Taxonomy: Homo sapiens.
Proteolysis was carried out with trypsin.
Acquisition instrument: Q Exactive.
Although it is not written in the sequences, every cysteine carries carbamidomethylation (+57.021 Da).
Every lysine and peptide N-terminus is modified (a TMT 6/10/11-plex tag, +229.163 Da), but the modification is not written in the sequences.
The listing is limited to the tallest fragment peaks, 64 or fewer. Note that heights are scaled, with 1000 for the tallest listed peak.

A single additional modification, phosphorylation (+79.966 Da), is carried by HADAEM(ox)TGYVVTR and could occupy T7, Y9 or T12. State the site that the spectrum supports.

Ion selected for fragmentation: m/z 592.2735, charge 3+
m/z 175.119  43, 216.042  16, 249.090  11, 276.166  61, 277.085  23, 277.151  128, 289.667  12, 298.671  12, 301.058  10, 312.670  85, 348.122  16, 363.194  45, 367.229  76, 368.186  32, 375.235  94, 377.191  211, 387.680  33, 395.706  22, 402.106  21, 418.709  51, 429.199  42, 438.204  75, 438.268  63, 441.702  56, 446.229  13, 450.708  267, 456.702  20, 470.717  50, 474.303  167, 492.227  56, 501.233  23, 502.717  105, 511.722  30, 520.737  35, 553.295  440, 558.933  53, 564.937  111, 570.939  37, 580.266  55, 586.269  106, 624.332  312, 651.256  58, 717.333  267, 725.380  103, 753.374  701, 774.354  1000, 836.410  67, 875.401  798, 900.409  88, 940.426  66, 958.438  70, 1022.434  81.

Modification site Y9, peptide HADAEM(ox)TGY(ph)VVTR. Y9 accounts for y6^2+ at 387.680, y5 at 717.333 and y6 at 774.354, which T7 cannot do. A fit to y2 at 276.166, y3 at 375.235 and y4 at 474.303 is obtained with Y9 and not with T12.

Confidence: high
Annotation: 175.119 = y1 | 276.166 = y2 | 375.235 = y3 | 474.303 = y4 | 717.333 = y5 | 774.354 = y6 | 387.680 = y6^2+ | 875.401 = y7 | 438.204 = y7^2+ | 1022.434 = y8 | 511.722 = y8^2+ | 367.229 = b1 | 438.268 = b2 | 553.295 = b3 | 277.151 = b3^2+ | 624.332 = b4 | 312.670 = b4^2+ | 753.374 = b5 | 377.191 = b5^2+ | 900.409 = b6 | 450.708 = b6^2+ | 501.233 = b7^2+ | 651.256 = b9^2+ | 429.199 = y7-18^2+ | 958.438 = y8-64 | 502.717 = y8-18^2+ | 368.186 = b5-18^2+ | 836.410 = b6-64 | 441.702 = b6-18^2+ | 492.227 = b7-18^2+ | 520.737 = b8-18^2+ | 725.380 = a5 | 570.939 = precursor-64^3+ | 586.269 = precursor-18^3+ | 249.090 = int. M(ox)T | 277.085 = int. EM(ox) | 301.058 = int. GY(ph) | 348.122 = int. AEM(ox) | 402.106 = int. TGY(ph) | 216.042 = imm(Y(ph))